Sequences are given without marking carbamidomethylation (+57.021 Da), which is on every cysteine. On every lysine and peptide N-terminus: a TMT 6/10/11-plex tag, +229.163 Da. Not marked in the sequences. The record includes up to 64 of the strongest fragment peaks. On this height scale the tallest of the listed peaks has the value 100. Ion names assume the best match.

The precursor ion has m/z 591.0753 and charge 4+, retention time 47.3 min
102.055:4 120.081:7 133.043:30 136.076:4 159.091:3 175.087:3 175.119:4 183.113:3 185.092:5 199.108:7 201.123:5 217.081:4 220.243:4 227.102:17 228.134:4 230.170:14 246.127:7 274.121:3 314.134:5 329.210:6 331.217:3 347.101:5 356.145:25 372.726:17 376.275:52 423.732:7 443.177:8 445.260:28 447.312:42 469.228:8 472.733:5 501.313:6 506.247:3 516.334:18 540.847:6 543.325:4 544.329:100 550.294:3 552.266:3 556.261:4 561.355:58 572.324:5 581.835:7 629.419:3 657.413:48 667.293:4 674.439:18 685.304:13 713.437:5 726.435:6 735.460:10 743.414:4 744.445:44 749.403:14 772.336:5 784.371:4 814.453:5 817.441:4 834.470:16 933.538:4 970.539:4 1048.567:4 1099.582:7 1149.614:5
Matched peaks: {"y1": 376.275, "y2": 447.312, "y3": 561.355, "y4": 674.439, "y5": 834.470, "y6": 933.538, "y7": 1048.567, "y8": 1149.614, "b1": 331.217, "b2": 445.260, "b3": 544.329, "b4": 657.413, "b5": 744.445, "b7": 970.539, "b8": 1099.582, "y4-NH3++": 329.210, "y5-NH3": 817.441, "b5-H2O": 726.435, "a3": 516.334, "a4": 629.419, "int. IS-H2O": 183.113, "int. SP": 185.092, "int. PE-CO": 199.108, "int. IS": 201.123, "int. TD": 217.081, "int. PE": 227.102, "int. LN": 228.134, "int. CL-CO": 246.127, "int. CL": 274.121, "int. SPE": 314.134, "int. PEE": 356.145, "int. SPEE": 443.177, "int. PEEL": 469.228, "int. PEELTD": 685.304, "immonium E": 102.055, "immonium C(cam)": 133.043, "intact tag": 230.170}
Interpretation: TNVISPEELTDVCLNAK (99%)
PTMs: only the fixed ones
Cleavages seen: 15 of 16
Order not shown by the fragments: P6-E7
Probably mixed in: IFGSDPLANQGVLGR/3 at m/z 591.67, with y1 175.119, y5 501.313, y7 743.414, b5 749.403, y8 814.453

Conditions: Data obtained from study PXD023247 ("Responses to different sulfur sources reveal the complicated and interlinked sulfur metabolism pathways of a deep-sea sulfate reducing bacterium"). The material is from Oceanidesulfovibrio marinus. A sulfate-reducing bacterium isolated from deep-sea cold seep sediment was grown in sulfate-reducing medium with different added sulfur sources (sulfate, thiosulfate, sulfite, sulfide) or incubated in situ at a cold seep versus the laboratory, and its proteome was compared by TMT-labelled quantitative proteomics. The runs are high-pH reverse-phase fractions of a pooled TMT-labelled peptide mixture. Sample conditions: run type: fraction series; strain: CS1; material: cells. For digestion, trypsin was used. MS2 spectra: HCD, acquired on Q Exactive Plus.